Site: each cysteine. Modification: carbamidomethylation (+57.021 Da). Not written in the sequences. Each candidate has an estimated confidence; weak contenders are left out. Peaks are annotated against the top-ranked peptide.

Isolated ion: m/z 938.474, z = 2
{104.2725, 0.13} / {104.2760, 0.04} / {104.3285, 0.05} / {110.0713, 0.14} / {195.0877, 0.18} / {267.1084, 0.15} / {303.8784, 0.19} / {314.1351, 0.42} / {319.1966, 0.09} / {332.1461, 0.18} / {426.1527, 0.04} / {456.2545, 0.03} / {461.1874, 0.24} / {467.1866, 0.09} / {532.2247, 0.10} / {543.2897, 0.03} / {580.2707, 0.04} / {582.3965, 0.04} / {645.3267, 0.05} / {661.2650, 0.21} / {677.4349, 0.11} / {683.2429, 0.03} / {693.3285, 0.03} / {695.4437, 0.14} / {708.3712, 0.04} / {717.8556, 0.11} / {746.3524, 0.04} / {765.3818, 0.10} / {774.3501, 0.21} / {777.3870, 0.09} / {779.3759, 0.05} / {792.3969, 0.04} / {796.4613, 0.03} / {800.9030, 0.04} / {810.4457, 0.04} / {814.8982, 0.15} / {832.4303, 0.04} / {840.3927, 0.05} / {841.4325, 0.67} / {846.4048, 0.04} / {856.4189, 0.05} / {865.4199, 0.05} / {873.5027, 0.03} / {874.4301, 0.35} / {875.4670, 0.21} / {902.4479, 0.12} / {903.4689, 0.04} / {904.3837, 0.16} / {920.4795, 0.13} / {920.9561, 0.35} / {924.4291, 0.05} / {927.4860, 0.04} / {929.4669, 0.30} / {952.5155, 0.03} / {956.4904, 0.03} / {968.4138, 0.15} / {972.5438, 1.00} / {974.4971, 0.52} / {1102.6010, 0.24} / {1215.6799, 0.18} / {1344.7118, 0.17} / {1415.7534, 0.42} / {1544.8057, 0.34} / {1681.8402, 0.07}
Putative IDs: unknown

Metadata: The specimen is from Homo sapiens. Recorded for this sample: material: right atrium biopsy; clinical group: mitral valve regurgitation; fraction: 12. Proteolytic enzyme: trypsin. Measured on Q Exactive (HCD).